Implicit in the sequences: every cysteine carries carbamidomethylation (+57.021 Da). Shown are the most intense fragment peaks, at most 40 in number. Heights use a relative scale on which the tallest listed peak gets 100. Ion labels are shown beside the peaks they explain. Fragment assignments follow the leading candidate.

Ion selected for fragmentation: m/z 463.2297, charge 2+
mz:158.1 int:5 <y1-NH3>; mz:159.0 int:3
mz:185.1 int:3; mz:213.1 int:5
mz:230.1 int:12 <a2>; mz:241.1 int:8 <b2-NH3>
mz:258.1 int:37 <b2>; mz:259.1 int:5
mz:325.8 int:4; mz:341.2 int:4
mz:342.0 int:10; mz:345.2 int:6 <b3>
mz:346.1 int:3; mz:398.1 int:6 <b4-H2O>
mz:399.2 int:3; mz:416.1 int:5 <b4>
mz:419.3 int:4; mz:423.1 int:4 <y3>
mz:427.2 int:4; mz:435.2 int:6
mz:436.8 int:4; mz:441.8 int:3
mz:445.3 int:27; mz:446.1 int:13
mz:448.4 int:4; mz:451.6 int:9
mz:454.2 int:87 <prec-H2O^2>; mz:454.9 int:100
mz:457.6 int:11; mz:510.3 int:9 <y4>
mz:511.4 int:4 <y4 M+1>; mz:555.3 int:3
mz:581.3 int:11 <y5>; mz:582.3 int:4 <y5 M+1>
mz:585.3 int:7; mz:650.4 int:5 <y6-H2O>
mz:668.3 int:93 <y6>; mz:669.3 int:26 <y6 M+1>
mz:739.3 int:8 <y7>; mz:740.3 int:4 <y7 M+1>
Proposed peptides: {"WASASTFR": 0.99}
PTMs: none | Formula: C42H60N12O12 | Monoisotopic mass: 924.4454 Da | Bond coverage: 5 of 7 | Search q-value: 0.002 | Observed mass: 924.445 Da | Specificity: one end was not made by the enzyme

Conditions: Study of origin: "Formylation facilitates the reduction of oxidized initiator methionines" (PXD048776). Sample organism: Escherichia coli. The study asks how formylation or acetylation of initiator methionines affects their oxidation and their enzymatic reduction by methionine sulfoxide reductases. These two runs appear to be in vitro assays of a formylated MobB N-terminal substrate reduced by MsrA or by MsrB. Sample conditions: method: C18 nanoLC, Orbitrap Fusion Lumos, positive mode, DDA CID. Proteins were cut into peptides with trypsin. Precursors were fragmented using CID. Fragments were measured at unit resolution, so match them within 0.5 m/z.